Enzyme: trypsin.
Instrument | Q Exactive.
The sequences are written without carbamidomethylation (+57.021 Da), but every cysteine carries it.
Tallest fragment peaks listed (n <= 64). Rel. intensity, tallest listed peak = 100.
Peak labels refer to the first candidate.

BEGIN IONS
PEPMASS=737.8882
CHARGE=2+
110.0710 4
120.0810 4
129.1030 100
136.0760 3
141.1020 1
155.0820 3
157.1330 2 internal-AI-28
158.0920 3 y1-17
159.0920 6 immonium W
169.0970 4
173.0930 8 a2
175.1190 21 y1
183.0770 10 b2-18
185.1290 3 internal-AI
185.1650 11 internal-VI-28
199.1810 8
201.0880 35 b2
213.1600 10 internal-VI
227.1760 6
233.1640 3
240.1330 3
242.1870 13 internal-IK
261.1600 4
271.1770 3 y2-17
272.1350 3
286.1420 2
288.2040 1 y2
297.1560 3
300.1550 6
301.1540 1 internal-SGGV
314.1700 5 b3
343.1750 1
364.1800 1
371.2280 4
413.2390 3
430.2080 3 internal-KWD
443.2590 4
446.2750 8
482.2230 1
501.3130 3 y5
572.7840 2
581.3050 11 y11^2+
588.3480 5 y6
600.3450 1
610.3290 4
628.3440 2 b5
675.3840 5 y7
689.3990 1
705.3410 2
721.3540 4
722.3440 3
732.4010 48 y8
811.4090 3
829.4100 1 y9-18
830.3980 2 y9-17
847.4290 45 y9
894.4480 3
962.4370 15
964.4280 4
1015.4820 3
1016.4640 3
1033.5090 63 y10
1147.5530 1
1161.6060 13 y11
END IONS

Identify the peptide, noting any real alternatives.
EAIKWDGSSGGVIR
Confidence: 99%
Could also be: -

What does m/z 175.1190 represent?
Identity of m/z 175.1190: y1 - the last residue (R), charge 1+.